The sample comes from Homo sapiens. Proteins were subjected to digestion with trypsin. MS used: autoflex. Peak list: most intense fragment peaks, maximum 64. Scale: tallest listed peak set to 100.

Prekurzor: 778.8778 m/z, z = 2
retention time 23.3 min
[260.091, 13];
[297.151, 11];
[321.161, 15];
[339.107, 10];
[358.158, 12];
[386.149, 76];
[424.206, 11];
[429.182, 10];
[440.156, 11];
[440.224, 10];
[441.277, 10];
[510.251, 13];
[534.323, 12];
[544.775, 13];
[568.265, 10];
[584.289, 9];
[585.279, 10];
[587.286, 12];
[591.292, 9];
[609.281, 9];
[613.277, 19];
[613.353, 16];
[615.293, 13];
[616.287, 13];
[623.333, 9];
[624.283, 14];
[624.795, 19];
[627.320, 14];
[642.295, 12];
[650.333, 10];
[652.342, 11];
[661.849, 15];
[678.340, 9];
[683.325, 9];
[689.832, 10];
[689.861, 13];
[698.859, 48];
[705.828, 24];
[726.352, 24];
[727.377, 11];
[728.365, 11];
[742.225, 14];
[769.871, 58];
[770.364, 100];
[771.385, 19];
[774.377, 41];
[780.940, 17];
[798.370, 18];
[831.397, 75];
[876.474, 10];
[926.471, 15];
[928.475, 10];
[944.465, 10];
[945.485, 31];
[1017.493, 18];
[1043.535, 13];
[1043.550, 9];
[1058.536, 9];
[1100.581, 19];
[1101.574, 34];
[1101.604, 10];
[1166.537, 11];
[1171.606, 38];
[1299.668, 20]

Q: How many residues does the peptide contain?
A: Peptide length = 15 residues.

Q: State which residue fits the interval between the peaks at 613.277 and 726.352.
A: Here the gap is 113.075, a match for leucine or isoleucine (L/I) with its residue mass of 113.084.

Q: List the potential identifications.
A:
  C[+57.0215]PGAAGVLGPHTEYK - 99%

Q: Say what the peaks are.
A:
- 770.364: prec-NH3^2
- 386.149: b4
- 831.397: y7
- 769.871: prec-H2O^2
- 698.859: y14^2
- 774.377: y6
- 1171.606: y11
- 726.352: b8
- 705.828: b14^2
- 1299.668: y13
- 613.277: b7
- 1100.581: y10
- 1017.493: b11
- 926.471: y8-H2O
- 689.861: y14-H2O^2
- 615.293: b13-H2O^2
- 650.333: y13^2
- 585.279: a7
- 1043.550: y9

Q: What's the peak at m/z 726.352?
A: m/z 726.352 corresponds to b8, i.e. the first 8 residues (CPGAAGVL), charge 1+.

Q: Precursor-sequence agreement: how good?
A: With a calculated m/z of 778.8799, the error comes to -2.7 ppm.

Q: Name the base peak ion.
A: Ion prec-NH3^2 is the peak at m/z 770.364: the whole peptide after loss of ammonia.